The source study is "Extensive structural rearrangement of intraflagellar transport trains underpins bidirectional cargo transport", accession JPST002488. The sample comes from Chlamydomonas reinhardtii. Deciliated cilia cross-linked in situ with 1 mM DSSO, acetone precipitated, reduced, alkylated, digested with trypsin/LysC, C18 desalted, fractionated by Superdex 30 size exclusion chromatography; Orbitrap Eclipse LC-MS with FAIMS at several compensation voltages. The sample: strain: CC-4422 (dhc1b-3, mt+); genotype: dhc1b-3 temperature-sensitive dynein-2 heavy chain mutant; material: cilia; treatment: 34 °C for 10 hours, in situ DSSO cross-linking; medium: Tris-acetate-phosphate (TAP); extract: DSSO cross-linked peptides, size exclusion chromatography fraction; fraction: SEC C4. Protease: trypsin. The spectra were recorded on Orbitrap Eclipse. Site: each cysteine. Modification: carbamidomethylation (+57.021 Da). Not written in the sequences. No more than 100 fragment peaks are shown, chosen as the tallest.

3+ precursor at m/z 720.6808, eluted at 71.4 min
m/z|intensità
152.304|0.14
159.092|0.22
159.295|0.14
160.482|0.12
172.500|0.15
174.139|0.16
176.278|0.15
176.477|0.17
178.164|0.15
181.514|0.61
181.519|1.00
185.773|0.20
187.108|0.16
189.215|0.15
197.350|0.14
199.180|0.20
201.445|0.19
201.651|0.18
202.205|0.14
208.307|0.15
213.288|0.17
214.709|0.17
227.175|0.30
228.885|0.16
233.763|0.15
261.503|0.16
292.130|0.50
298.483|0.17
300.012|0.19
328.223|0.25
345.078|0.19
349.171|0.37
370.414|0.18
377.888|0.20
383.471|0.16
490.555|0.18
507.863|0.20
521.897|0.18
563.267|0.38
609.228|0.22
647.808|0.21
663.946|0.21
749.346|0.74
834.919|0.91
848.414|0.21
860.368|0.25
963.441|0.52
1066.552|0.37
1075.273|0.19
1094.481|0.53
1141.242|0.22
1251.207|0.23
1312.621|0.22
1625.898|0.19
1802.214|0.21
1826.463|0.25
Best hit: LLTLGGGPDNQMDVWDVDSK (90%)
PTMs: none
Elemental formula: C93H146N24O33S
Precursor error: +0.0 ppm
Intensity explained: 32%
Bond coverage: 9 of 19
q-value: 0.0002
Protein match: Cilia- and flagella-associated protein 43 (CHLRE_08g374700v5, A0A2K3DHL8)
Stretches of unproven order: G5-Q11, D16-V17, D18-K20
Fragment matches: 159.092: W immonium, 199.180: a2, 227.175: b2, 328.223: b3, 349.171: y3, 563.267: y5, 749.346: y6, 848.414: y7, 860.368: y16(2+), 963.441: y8, 1066.552: b11, 1094.481: y9, 1312.621: b13